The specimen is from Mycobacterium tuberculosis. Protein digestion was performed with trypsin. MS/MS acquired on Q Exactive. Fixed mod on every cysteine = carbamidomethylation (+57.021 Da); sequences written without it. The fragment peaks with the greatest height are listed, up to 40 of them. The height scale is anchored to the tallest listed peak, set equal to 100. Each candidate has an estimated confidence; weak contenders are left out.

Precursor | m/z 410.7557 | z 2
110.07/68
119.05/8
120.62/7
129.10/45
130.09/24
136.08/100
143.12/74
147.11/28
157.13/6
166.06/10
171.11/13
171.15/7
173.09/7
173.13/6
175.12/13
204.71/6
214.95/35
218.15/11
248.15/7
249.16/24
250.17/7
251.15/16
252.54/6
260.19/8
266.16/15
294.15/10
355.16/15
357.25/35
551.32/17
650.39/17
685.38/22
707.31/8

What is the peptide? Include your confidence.
GIVGHPIK
ID confidence: 0.99

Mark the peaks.
143.12 (a(2)), 110.07 (imm(H)), 129.10 (y(1)-H2O), 357.25 (y(3)), 147.11 (y(1)), 130.09 (y(1)-NH3), 551.32 (y(5)), 650.39 (y(6)), 171.11 (b(2)), 294.15 (VGH internal), 260.19 (y(2))

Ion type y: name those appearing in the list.
y1, y2, y3, y5 and y6.

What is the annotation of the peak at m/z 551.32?
The peak at m/z 551.32 belongs to y(5), i.e. the last 5 residues (GHPIK), charge 1+.